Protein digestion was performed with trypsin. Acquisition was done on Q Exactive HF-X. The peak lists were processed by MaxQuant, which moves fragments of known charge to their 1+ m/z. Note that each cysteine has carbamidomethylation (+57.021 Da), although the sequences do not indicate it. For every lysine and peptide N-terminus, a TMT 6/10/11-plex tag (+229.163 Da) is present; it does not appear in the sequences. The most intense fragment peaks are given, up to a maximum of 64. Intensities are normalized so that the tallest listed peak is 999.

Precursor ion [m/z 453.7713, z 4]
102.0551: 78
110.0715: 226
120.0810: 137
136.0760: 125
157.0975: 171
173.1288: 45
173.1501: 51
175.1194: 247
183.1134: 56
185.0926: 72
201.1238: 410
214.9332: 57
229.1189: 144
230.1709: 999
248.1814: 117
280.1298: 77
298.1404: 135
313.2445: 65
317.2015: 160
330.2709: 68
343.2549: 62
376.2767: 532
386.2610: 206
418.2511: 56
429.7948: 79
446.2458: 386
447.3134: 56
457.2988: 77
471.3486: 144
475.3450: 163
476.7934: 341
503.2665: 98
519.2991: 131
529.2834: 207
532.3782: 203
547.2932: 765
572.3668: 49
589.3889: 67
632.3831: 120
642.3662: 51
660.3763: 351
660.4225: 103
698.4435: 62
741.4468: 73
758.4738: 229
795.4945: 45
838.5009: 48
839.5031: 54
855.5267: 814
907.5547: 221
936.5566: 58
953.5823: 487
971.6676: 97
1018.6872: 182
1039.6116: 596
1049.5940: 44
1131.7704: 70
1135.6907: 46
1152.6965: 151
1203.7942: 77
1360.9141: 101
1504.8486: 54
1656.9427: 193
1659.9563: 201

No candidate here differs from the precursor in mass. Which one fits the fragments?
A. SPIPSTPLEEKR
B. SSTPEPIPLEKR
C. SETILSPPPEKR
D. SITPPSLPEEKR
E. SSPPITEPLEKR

C
b and y ions matched to peaks: 3 for A, 3 for B, 11 for C, 3 for D and 3 for E.

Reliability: very high
Fragment matches: 230.1709 is whole tag, 855.5267 is y5, 547.2932 is b3, 1039.6116 is y7, 201.1238 is LS internal, 446.2458 is b2, 660.3763 is b4, 476.7934 is y6++, 175.1194 is y1, 758.4738 is y4, 529.2834 is b3-H2O, 532.3782 is y2, 157.0975 is SP-CO internal, 317.2015 is b1, 1152.6965 is y8, 519.2991 is a3, 632.3831 is a4, 102.0551 is imm(E), 741.4468 is y4-NH3, 185.0926 is SP internal, 183.1134 is LS-H2O internal, 418.2511 is a2, 642.3662 is b4-H2O, 838.5009 is y5-NH3, 173.1288 is LS-CO internal